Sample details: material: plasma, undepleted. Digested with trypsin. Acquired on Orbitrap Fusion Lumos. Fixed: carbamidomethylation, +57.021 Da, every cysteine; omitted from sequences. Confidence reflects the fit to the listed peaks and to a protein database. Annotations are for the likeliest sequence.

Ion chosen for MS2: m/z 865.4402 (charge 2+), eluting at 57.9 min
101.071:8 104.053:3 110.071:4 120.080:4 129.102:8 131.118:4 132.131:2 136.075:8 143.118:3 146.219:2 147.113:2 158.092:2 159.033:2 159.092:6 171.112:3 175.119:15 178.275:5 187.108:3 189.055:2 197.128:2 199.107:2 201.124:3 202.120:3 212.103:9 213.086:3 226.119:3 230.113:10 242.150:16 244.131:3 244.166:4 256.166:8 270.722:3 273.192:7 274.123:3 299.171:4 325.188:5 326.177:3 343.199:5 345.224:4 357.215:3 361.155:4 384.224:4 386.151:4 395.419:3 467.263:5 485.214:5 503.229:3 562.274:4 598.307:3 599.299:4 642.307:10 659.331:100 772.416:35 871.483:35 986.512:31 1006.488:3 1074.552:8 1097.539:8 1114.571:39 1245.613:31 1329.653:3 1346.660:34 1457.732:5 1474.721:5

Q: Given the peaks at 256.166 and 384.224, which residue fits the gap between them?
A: The step is 128.058; glutamine (Q) has residue mass 128.059 and matches it.

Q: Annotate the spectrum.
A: 659.331 [y6], 1114.571 [y10], 772.416 [y7], 871.483 [y8], 1346.660 [y12], 986.512 [y9], 1245.613 [y11], 242.150 [LQ internal], 175.119 [y1], 642.307 [y6-17], 230.113 [QT internal], 212.103 [QT-18 internal], 1097.539 [y10-17], 256.166 [b3], 101.071 [Imm-Q], 325.188 [LQT-18 internal], 343.199 [LQT internal], 467.263 [b5-18], 1474.721 [y13], 384.224 [b4], 345.224 [y3], 562.274 [y5], 386.151 [PGCA internal], 361.155 [QTM internal], 598.307 [b6-18], 202.120 [QT-28 internal], 171.112 [AV internal], 143.118 [AV-28 internal], 104.053 [Imm-M], 158.092 [y1-17]

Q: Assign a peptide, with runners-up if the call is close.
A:
#1 AALQTMQDVLPGCAVR - firm

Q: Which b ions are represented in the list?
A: b3 and b4.

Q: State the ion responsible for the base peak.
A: The ion observed at m/z 659.331 is y6. It represents the last 6 residues (PGCAVR), charge 1+.

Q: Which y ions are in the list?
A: y1, y3, y5, y6, y7, y8, y9, y10, y11, y12 and y13.

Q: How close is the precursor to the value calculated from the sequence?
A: The calculated m/z comes out at 865.4398, for an error of +0.4 ppm.